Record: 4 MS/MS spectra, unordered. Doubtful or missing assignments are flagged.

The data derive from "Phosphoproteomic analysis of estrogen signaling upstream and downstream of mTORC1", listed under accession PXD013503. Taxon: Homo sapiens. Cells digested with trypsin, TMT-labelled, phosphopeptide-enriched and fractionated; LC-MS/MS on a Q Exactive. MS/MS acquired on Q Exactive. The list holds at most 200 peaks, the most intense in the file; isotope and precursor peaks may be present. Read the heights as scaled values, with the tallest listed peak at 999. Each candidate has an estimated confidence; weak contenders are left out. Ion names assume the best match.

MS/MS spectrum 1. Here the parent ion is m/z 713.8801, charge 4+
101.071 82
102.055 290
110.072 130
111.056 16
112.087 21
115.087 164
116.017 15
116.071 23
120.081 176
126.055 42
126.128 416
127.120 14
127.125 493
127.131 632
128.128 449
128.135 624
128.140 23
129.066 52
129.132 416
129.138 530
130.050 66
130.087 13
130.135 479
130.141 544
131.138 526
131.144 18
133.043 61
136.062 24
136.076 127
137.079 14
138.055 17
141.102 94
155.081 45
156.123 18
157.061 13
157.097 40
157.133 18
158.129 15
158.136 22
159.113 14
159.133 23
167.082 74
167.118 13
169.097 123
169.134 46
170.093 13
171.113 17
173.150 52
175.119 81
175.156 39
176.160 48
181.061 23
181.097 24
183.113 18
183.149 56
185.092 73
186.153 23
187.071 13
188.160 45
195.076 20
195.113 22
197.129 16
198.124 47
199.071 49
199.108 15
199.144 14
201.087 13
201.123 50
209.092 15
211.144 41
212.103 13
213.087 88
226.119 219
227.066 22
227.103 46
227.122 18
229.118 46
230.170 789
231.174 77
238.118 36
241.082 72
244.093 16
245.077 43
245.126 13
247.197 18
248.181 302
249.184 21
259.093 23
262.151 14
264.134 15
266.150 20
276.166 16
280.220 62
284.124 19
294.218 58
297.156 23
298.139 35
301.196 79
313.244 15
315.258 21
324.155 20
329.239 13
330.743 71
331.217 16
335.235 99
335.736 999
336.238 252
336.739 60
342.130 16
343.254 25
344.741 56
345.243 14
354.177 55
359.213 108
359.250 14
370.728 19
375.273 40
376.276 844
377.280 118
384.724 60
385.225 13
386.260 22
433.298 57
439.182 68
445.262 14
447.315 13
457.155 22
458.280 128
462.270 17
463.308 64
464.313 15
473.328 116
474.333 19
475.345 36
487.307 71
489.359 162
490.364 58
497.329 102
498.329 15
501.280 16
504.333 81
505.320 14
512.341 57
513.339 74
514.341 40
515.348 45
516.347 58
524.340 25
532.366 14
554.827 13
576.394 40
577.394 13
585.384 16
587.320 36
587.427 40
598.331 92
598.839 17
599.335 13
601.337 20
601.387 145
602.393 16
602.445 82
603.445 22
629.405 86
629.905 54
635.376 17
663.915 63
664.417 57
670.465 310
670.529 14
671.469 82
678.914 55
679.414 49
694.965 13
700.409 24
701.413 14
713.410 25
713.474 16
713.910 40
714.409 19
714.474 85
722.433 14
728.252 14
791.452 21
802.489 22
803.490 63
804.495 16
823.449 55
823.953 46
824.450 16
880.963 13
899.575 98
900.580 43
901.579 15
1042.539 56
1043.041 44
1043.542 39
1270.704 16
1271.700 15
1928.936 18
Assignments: y1 at 376.276; y2 at 489.359; y3 at 602.445; y6 at 899.575; y10++ at 678.914; y12++ at 823.449; y13++ at 880.963; y16++ at 1042.539; b1 at 587.427; b1++ at 294.218; b2++ at 384.724; y1-NH3 at 359.250; y4-H2O at 713.474; b2-H3PO4 at 670.465; b2-H3PO4++ at 335.736; b6-H3PO4++ at 554.827; internal EGP at 284.124; internal PAE at 298.139; internal PPE at 324.155; internal PED at 342.130; internal PPED at 439.182; internal PPEDC[+57.0215]E at 728.252; immonium E at 102.055; immonium R-NH3 at 112.087; immonium F at 120.081; immonium C(cam) at 133.043; tag ion at 230.170; reporter at 126.128; reporter at 127.120; reporter at 127.125; reporter at 127.131; reporter at 128.128; reporter at 128.135; reporter at 128.140; reporter at 129.132; reporter at 129.138; reporter at 130.135; reporter at 130.141; reporter at 131.138; reporter at 131.144; tag ion iso1 at 231.174; b2-H3PO4++ iso1 at 336.238; b2-H3PO4++ iso2 at 336.739; y1 iso1 at 377.280; b2++ iso1 at 385.225; y2 iso1 at 490.364; y3 iso1 at 603.445; b2-H3PO4 iso1 at 671.469; y10++ iso1 at 679.414; y4-H2O iso1 at 714.474; y12++ iso1 at 823.953; y12++ iso2 at 824.450; y6 iso1 at 900.580; y6 iso2 at 901.579; y16++ iso1 at 1043.041; y16++ iso2 at 1043.542
Call: [+229.1629]-K[+229.1629]T[+79.9663]PPEDC[+57.0215]EGPFRPAEILK[+229.1629] isolated at M+1 (confidence 99%)
Formula: C116[13C]12H207N27[15N]3O38PS; Matched intensity: 63%; Measured neutral mass: 2851.491 Da (M+1 peak); Order not fixed by the main ion series: P3-E5, C7-E8, G9-R12, P13-E15

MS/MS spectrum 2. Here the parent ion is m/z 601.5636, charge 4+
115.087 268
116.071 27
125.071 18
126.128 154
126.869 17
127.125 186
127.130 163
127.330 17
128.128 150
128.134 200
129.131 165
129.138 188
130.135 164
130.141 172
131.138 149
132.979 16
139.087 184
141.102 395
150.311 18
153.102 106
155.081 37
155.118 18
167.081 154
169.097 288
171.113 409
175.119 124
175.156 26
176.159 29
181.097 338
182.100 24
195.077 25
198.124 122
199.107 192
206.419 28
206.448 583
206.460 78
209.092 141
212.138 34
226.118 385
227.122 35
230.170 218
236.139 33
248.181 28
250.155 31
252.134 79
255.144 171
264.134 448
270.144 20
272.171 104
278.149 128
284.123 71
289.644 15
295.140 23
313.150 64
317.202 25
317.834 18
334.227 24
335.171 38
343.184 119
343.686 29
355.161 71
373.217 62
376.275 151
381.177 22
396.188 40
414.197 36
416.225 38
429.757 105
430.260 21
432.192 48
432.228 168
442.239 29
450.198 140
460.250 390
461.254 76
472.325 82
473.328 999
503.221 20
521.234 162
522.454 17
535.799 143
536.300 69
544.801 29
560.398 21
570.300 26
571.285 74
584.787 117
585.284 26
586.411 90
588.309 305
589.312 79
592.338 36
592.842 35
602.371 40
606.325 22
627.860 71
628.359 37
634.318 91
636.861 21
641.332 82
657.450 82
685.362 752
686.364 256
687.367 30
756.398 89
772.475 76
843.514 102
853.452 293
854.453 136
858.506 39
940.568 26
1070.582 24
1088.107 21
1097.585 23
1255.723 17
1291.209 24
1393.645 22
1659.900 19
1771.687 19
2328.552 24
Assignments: y1 at 175.119; y2 at 272.171; y3 at 373.217; y4 at 460.250; y5 at 588.309; y6 at 685.362; y6++ at 343.184; y7 at 756.398; y8 at 853.452; b1 at 317.202; b2 at 432.228; b6++ at 584.787; b7++ at 641.332; y2-NH3 at 255.144; y4-H2O at 442.239; y5-H2O at 570.300; y5-NH3 at 571.285; b4-H3PO4 at 858.506; b4-H3PO4++ at 429.757; b6-H3PO4 at 1070.582; b6-H3PO4++ at 535.799; b7-H3PO4++ at 592.338; b8-H3PO4++ at 627.860; internal APT-H2O at 252.134; internal APT at 270.144; internal PQS-H2O at 295.140; internal PQS at 313.150; internal PQST at 414.197; tag ion at 230.170; reporter at 126.128; reporter at 127.125; reporter at 127.130; reporter at 128.128; reporter at 128.134; reporter at 129.131; reporter at 129.138; reporter at 130.135; reporter at 130.141; reporter at 131.138; y6++ iso1 at 343.686; b4-H3PO4++ iso1 at 430.260; y4 iso1 at 461.254; b6-H3PO4++ iso1 at 536.300; b6++ iso1 at 585.284; y5 iso1 at 589.312; b7-H3PO4++ iso1 at 592.842; b8-H3PO4++ iso1 at 628.359; y6 iso1 at 686.364; y6 iso2 at 687.367; y8 iso1 at 854.453
Call: [+229.1629]-SDK[+229.1629]S[+79.9663]PDLAPTPAPQSTPR (confidence 99%)
Formula: C95[13C]8H170N25[15N]2O36P; Matched intensity: 46%; Measured neutral mass: 2402.225 Da; Order not fixed by the main ion series: K3-D6, A8-T10

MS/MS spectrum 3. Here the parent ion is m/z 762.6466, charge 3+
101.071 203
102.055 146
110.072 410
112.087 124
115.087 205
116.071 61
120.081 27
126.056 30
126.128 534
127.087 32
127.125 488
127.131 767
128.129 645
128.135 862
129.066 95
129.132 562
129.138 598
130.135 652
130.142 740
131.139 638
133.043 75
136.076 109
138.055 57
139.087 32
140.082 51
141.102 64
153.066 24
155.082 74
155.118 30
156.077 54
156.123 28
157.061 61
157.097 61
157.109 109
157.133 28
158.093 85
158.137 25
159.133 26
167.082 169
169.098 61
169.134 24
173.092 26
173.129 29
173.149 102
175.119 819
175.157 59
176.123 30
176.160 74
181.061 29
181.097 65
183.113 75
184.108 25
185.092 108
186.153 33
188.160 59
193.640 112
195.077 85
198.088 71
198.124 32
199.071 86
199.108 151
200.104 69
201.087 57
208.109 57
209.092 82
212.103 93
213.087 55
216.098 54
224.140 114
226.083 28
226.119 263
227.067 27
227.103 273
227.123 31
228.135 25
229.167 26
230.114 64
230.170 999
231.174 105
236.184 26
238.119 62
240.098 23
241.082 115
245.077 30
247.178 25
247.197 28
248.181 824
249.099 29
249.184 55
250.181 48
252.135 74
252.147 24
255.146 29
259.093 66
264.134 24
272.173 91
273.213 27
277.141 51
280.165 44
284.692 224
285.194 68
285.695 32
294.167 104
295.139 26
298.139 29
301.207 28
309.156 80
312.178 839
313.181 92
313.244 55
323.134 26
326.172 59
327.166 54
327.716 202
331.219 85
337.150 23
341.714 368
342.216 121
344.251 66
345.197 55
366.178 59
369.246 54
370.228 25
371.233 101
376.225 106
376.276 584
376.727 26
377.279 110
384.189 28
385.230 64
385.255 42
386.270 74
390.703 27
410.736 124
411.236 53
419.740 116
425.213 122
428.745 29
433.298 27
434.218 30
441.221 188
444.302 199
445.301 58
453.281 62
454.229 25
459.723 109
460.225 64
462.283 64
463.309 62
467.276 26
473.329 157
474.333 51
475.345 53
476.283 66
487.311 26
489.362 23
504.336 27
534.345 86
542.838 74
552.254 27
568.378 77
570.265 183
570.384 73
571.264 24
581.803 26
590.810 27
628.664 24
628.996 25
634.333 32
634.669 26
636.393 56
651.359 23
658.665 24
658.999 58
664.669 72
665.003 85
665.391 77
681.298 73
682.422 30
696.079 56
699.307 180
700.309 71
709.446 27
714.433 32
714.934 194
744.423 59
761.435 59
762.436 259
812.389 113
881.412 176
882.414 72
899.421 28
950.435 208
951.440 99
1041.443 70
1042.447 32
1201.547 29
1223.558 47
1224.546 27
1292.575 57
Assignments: y1 at 175.119; y2 at 312.178; y3 at 441.221; y4 at 570.265; y5 at 699.307; y6 at 812.389; b1 at 386.270; b1++ at 193.640; b2++ at 250.181; b4++ at 390.703; y1-H2O at 157.109; y1-NH3 at 158.093; y2-H2O at 294.167; y4-H2O at 552.254; y5-H2O at 681.298; y7-H3PO4 at 881.412; y8-H3PO4 at 1041.443; b3-H3PO4 at 568.378; b3-H3PO4++ at 284.692; b4-H3PO4 at 682.422; b4-H3PO4++ at 341.714; b5-H3PO4++ at 425.213; immonium E at 102.055; immonium H at 110.072; immonium R-NH3 at 112.087; immonium C(cam) at 133.043; tag ion at 230.170; reporter at 126.128; reporter at 127.125; reporter at 127.131; reporter at 128.129; reporter at 128.135; reporter at 129.132; reporter at 129.138; reporter at 130.135; reporter at 130.142; reporter at 131.139; y1 iso1 at 176.123; tag ion iso1 at 231.174; b3-H3PO4++ iso1 at 285.194; b3-H3PO4++ iso2 at 285.695; y2 iso1 at 313.181; b4-H3PO4++ iso1 at 342.216; y4 iso1 at 571.264; y5 iso1 at 700.309; y7-H3PO4 iso1 at 882.414; y8-H3PO4 iso1 at 1042.447
Call: [+229.1629]-RLS[+79.9663]NS[+79.9663]SLC[+57.0215]S[+79.9663]IEEEHR (confidence 75%) / [+229.1629]-RLS[+79.9663]NSS[+79.9663]LC[+57.0215]S[+79.9663]IEEEHR (confidence 20%)
The doubt is over which residue is modified.
Measured neutral mass: 2284.918 Da

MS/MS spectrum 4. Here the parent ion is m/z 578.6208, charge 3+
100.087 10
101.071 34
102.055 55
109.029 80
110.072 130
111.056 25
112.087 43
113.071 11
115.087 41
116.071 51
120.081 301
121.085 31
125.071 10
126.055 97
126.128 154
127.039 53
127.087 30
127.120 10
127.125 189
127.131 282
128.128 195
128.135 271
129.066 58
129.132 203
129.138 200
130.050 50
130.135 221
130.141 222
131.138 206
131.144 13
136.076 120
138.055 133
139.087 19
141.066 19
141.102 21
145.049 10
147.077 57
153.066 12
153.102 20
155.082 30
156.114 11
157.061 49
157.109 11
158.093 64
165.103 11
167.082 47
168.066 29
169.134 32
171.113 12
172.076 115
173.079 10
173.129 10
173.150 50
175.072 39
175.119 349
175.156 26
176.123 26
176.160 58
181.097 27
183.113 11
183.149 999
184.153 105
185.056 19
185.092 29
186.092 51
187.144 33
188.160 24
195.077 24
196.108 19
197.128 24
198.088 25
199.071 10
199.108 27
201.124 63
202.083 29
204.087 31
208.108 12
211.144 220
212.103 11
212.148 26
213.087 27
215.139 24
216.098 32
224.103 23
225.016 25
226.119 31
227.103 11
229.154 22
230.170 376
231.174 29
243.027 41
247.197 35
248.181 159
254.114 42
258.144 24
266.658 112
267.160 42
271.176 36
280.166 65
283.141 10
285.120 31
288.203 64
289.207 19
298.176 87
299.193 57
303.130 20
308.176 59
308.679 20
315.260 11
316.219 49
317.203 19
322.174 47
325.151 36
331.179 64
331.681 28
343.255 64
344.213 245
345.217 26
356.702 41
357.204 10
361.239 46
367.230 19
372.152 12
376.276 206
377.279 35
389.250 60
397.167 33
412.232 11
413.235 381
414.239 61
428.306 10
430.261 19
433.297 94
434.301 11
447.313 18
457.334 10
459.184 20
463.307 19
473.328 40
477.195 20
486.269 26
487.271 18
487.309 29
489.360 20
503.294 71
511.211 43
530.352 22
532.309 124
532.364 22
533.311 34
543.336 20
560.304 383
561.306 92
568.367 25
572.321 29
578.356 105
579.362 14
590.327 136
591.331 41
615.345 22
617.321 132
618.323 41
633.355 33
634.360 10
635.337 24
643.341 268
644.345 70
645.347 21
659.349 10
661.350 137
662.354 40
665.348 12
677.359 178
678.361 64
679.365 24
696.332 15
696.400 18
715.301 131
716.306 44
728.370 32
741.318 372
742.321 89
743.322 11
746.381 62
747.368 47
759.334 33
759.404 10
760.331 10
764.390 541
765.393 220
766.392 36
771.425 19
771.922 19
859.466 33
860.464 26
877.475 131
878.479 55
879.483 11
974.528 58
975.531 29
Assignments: y1 at 175.119; y2 at 288.203; y3 at 389.250; y4 at 503.294; y5 at 590.327; y6 at 677.359; y7 at 764.390; y8 at 877.475; y9 at 974.528; b1 at 344.213; b2 at 511.211; b4 at 759.334; y1-H2O at 157.109; y1-NH3 at 158.093; y2-NH3 at 271.176; y4-NH3 at 486.269; y5-H2O at 572.321; y6-H2O at 659.349; y7-H2O at 746.381; y7-NH3 at 747.368; y8-H2O at 859.466; b2-H3PO4 at 413.235; b3-H3PO4 at 560.304; b4-H3PO4 at 661.350; b4-H2O at 741.318; a1 at 316.219; internal SS-CO at 147.077; internal SS-H2O at 157.061; internal TP-CO at 171.113; internal LS-CO at 173.129; internal SS at 175.072; internal TP-H2O at 181.097; internal LS-H2O at 183.113; internal PL-CO at 183.149; internal TI-CO at 187.144; internal TI-H2O at 197.128; internal NT-H2O at 198.088; internal TP at 199.108; internal LS at 201.124; internal SN at 202.083; internal PL at 211.144; internal TI at 215.139; internal NT at 216.098; internal PLS-H2O at 280.166; internal SNT-H2O at 285.120; internal PLS at 298.176; internal SNT at 303.130; immonium R-NH3 at 112.087; immonium F at 120.081; tag ion at 230.170; reporter at 126.128; reporter at 127.120; reporter at 127.125; reporter at 127.131; reporter at 128.128; reporter at 128.135; reporter at 129.132; reporter at 129.138; reporter at 130.135; reporter at 130.141; reporter at 131.138; reporter at 131.144; immonium F iso1 at 121.085; y1 iso1 at 176.123; internal PL-CO iso1 at 184.153; internal PL iso1 at 212.148; tag ion iso1 at 231.174; y2 iso1 at 289.207; b1 iso1 at 345.217; b2-H3PO4 iso1 at 414.239; y4-NH3 iso1 at 487.271; b3-H3PO4 iso1 at 561.306; y5 iso1 at 591.331; b4-H3PO4 iso1 at 662.354; y6 iso1 at 678.361; y6 iso2 at 679.365; b4-H2O iso1 at 742.321; b4-H2O iso2 at 743.322; b4 iso1 at 760.331; y7 iso1 at 765.393; y7 iso2 at 766.392; y8-H2O iso1 at 860.464; y8 iso1 at 878.479; y8 iso2 at 879.483; y9 iso1 at 975.531
Call: [+229.1629]-NS[+79.9663]FTPLSSSNTIR isolated at M+1 (confidence 99%)
Formula: C68[13C]4H119N19[15N]O27P; Matched intensity: 66%; Measured neutral mass: 1732.841 Da (M+1 peak); Order not fixed by the main ion series: F3-T4